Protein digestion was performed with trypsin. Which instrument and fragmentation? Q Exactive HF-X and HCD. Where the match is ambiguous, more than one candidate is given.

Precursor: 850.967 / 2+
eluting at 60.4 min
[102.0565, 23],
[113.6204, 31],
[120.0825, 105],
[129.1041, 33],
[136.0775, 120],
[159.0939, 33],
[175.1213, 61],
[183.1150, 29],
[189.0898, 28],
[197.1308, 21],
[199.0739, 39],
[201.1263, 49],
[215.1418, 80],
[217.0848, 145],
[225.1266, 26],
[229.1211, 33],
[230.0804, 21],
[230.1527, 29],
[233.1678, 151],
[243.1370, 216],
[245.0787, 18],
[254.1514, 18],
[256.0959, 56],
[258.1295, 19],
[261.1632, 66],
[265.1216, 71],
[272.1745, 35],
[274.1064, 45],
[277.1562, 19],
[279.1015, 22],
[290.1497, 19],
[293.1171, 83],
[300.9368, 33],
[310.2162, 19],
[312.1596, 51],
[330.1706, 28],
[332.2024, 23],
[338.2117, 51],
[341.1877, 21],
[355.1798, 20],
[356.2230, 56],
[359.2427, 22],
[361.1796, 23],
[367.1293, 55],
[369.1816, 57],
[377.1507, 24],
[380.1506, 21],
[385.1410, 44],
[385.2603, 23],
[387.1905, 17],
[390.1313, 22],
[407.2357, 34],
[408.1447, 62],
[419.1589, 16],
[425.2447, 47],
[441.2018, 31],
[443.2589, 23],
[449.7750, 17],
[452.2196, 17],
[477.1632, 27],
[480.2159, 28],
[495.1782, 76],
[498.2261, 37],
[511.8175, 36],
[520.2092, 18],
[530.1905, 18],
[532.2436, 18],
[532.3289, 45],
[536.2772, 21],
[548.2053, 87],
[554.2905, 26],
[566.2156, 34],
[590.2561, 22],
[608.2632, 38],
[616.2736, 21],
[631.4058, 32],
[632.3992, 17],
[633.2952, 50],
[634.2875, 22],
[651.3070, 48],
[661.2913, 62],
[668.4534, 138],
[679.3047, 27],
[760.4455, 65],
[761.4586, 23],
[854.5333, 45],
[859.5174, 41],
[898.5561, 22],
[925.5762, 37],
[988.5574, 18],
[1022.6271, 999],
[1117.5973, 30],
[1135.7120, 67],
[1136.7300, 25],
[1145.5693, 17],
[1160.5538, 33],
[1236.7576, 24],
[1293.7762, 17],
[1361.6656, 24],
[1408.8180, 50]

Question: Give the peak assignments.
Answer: 102.0565 immonium E | 136.0775 immonium Y | 159.0939 immonium W | 175.1213 y1 | 197.1308 internal PV | 215.1418 internal TI | 217.0848 internal ED-CO | 245.0787 internal ED | 256.0959 internal DGT-H2O | 265.1216 a2 | 274.1064 internal DGT | 293.1171 b2 | 310.2162 internal PVI | 355.1798 internal PAW | 359.2427 y3 | 380.1506 a3 | 387.1905 internal DGTI | 390.1313 b3-H2O | 408.1447 b3 | 511.8175 y9 2+ | 548.2053 b5-H2O | 566.2156 b5 | 651.3070 a6 | 661.2913 b6-H2O | 668.4534 y6 | 679.3047 b6 | 854.5333 y7 | 925.5762 y8 | 1022.6271 y9 | 1135.7120 y10 | 1236.7576 y11 | 1293.7762 y12 | 1408.8180 y13

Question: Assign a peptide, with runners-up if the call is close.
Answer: YEDGTIPAWPVIIAR, 0.99

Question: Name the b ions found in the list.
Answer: b2, b3, b5 and b6.